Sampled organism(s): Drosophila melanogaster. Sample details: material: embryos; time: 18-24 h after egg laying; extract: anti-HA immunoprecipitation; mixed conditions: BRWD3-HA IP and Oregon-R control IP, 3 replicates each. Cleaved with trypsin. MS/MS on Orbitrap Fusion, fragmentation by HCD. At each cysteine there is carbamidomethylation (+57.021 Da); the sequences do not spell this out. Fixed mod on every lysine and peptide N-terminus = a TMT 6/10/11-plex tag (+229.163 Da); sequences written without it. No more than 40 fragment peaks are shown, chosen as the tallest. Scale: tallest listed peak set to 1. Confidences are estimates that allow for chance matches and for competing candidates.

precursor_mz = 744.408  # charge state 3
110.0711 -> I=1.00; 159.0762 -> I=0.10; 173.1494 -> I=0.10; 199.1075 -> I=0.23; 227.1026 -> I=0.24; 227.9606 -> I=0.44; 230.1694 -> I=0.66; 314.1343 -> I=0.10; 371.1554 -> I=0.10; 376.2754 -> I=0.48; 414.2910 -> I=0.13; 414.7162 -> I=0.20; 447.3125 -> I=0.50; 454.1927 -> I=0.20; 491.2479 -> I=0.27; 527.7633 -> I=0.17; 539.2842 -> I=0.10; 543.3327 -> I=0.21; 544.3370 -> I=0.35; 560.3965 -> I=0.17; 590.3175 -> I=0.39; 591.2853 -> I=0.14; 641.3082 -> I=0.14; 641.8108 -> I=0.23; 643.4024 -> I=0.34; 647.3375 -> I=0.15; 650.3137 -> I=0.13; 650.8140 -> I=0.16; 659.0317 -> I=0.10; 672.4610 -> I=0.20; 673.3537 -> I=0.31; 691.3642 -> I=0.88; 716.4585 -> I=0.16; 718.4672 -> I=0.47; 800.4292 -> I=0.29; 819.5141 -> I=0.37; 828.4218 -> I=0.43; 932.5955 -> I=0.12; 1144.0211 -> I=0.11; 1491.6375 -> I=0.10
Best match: CTVTHPESGTLTGTIAK
ID confidence: confident
Intensity explained: 72%; Bonds covered: 11 of 16; Neutral mass: 2230.202 Da; Order not shown by the fragments: C1-T2, P6-E7, S8-T10, G13-T14
Explained peaks:
110.0711 -> I=1.00 (imm(H)); 159.0762 -> I=0.10 (int(GT)); 173.1494 -> I=0.10 (?); 199.1075 -> I=0.23 (int(PE-CO)); 227.1026 -> I=0.24 (int(PE)); 227.9606 -> I=0.44 (?); 230.1694 -> I=0.66 (whole tag); 314.1343 -> I=0.10 (int(PES)); 371.1554 -> I=0.10 (int(PESG)); 376.2754 -> I=0.48 (y1); 414.2910 -> I=0.13 (?); 414.7162 -> I=0.20 (b5++); 447.3125 -> I=0.50 (y2); 454.1927 -> I=0.20 (?); 491.2479 -> I=0.27 (b2); 527.7633 -> I=0.17 (b7++); 539.2842 -> I=0.10 (?); 543.3327 -> I=0.21 (?); 544.3370 -> I=0.35 (?); 560.3965 -> I=0.17 (y3); 590.3175 -> I=0.39 (b3); 591.2853 -> I=0.14 (?); 641.3082 -> I=0.14 (b10-H2O++); 641.8108 -> I=0.23 (?); 643.4024 -> I=0.34 (?); 647.3375 -> I=0.15 (?); 650.3137 -> I=0.13 (b10++); 650.8140 -> I=0.16 (b10++ iso1); 659.0317 -> I=0.10 (?); 672.4610 -> I=0.20 (?); 673.3537 -> I=0.31 (b4-H2O); 691.3642 -> I=0.88 (b4); 716.4585 -> I=0.16 (?); 718.4672 -> I=0.47 (y5); 800.4292 -> I=0.29 (a5); 819.5141 -> I=0.37 (y6); 828.4218 -> I=0.43 (b5); 932.5955 -> I=0.12 (y7); 1144.0211 -> I=0.11 (?); 1491.6375 -> I=0.10 (?)